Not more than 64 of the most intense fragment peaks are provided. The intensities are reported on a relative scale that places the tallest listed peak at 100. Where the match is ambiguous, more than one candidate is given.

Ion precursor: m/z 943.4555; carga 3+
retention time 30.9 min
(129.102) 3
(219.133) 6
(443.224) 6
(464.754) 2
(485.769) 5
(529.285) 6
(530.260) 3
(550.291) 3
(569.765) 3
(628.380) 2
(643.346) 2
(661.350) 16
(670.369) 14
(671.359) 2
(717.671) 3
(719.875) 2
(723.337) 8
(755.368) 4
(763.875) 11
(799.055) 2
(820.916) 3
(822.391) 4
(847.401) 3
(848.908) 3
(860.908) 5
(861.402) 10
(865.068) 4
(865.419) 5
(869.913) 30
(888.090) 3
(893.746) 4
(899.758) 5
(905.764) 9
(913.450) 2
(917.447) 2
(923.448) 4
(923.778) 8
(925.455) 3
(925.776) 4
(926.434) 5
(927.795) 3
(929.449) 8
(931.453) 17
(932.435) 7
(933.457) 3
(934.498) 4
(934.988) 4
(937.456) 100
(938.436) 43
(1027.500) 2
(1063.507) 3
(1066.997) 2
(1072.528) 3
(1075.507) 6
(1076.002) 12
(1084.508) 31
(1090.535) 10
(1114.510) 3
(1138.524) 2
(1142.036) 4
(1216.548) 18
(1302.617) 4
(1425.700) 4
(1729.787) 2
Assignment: SERRERREGPGSEPDSQVDGGLSGASL, 90%
Modified residues: none
Elemental formula: C112H186N40O46
Error: +0.1 ppm
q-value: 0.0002
Taxon: Homo sapiens
Neutral mass: 2827.345 Da
Peaks accounted for:
ion	m/z
y2	219.133
b7^2	485.769
b4	529.285
b8^2	550.291
y8-H2O	643.346
y8	661.350
b13-NH3^2	755.368
b13^2	763.875
b15-H2O^2	860.908
b15-NH3^2	861.402
b15^2	869.913
precursor-H2O^3	937.456
y12-H2O	1072.528
b19-H2O^2	1075.507
b19-NH3^2	1076.002
b19^2	1084.508
y12	1090.535
y23-NH3^2	1142.036
y14	1302.617
y19	1729.787

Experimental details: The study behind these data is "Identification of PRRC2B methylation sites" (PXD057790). Sample source (organism): Homo sapiens. Conditions of this sample: strain: HEK 293T; extract: chymotrypsin digest. Cleaved with chymotrypsin. The measurements used Q Exactive as the mass spectrometer and HCD for fragmentation.